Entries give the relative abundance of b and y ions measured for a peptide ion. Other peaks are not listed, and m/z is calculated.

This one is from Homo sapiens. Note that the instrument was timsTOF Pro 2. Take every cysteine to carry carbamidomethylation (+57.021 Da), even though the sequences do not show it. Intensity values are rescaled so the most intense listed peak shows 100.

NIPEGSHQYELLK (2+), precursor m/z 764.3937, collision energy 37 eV
228.134; 83.0 b2 / 373.281; 77.3 y3 / 454.230; 61.4 b4 / 502.324; 73.9 y4 / 511.251; 44.3 b5 / 665.387; 56.8 y5 / 735.342; 69.3 b7 / 793.445; 54.5 y6 /
863.401; 68.2 b8 / 930.504; 62.5 y7 / 1017.536; 25.0 y8 / 1026.464; 62.5 b9 / 1074.558; 38.6 y9 / 1155.506; 23.9 b10 / 1203.600; 48.9 y10 / 1268.591; 29.5 b11 /
1300.653; 100.0 y11 / 1381.675; 39.8 b12

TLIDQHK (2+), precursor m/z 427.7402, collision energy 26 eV
284.172; 24.0 y2 / 412.230; 23.8 y3 / 443.250; 11.3 b4 / 527.257; 69.0 y4 / 640.341; 100.0 y5 / 708.367; 8.8 b6 / 753.425; 11.1 y6

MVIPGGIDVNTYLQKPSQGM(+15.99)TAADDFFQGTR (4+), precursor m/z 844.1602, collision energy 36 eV
231.116; 45.5 b2 / 231.127; 100.0 y4^2 / 276.167; 54.5 y2 / 333.188; 97.5 y3 / 344.200; 59.5 b3 / 435.709; 57.0 y7^2 / 441.253; 86.8 b4 / 461.247; 77.7 y4 /
528.741; 50.4 y9^2 / 555.296; 49.6 b6 / 608.315; 57.9 y5 / 614.783; 37.2 y11^2 / 668.380; 16.5 b7 / 688.301; 55.4 y12^2 / 755.383; 25.6 y6 / 780.841; 40.5 y14^2 /
783.407; 47.9 b8 / 870.410; 22.3 y7 / 872.883; 38.0 y16^2 / 882.475; 52.1 b9 / 936.931; 42.1 y17^2 / 985.437; 34.7 y8 / 996.518; 8.3 b10 / 1000.960; 49.6 y18^2 /
1056.474; 71.9 y9 / 1057.502; 71.9 y19^2 / 1073.537; 52.9 b20^2 / 1097.566; 37.2 b11 / 1127.512; 8.3 y10 / 1139.034; 31.4 y20^2 / 1159.580; 62.8 b22^2 / 1228.559; 9.9 y11 /
1246.579; 21.5 y22^2 / 1310.125; 19.0 b25^2 / 1383.659; 44.6 b26^2

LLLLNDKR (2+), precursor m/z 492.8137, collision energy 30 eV
303.214; 12.6 y2 / 340.259; 9.6 b3 / 418.241; 18.1 y3 / 532.284; 69.0 y4 / 645.368; 57.8 y5 / 682.413; 6.7 b6 / 758.452; 100.0 y6 / 871.536; 26.7 y7